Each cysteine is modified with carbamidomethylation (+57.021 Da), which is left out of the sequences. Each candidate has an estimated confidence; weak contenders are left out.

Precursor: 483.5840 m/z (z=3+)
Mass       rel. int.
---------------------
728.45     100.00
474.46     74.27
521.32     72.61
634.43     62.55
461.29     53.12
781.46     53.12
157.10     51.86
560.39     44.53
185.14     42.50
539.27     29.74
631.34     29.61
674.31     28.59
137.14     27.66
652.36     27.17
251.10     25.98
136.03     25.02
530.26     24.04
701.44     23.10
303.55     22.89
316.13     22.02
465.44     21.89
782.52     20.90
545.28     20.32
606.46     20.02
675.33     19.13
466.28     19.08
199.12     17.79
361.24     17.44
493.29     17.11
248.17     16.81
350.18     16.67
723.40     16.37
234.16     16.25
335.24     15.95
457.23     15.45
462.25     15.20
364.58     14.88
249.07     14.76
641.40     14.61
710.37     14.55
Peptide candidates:
1. LHVGNISPTCTNK[+8.0142] (confidence 99%)
Modified residues: a heavy SILAC label on K13; Precursor mass error: -2.2 ppm; Explained intensity: 36%; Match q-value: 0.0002; Protein's organism: Homo sapiens
Interpreted peaks: 137.14 is y(1)-18; 251.10 is b(2) or y(2)-18; 350.18 is b(3); 361.24 is b(7)^2; 364.58 is y(6)^2; 493.29 is a(5); 521.32 is b(5); 530.26 is y(4); 631.34 is y(5); 634.43 is b(6); 710.37 is y(6)-18; 728.45 is y(6)

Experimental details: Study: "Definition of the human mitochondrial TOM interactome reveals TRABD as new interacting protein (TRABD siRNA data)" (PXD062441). Organism(s): Homo sapiens. Sample conditions: strain: HEK293 Flp-In T-REx; material: whole cell lysate; medium: SILAC DMEM high glucose with 10% dialyzed FBS; time: 72 h after siRNA transfection; silac mix: TRABD siRNA versus non-targeting siRNA. The protease used was trypsin. Spectra from Orbitrap Ascend, fragmentation method HCD. The fragment scans are low resolution (about ±0.5 m/z).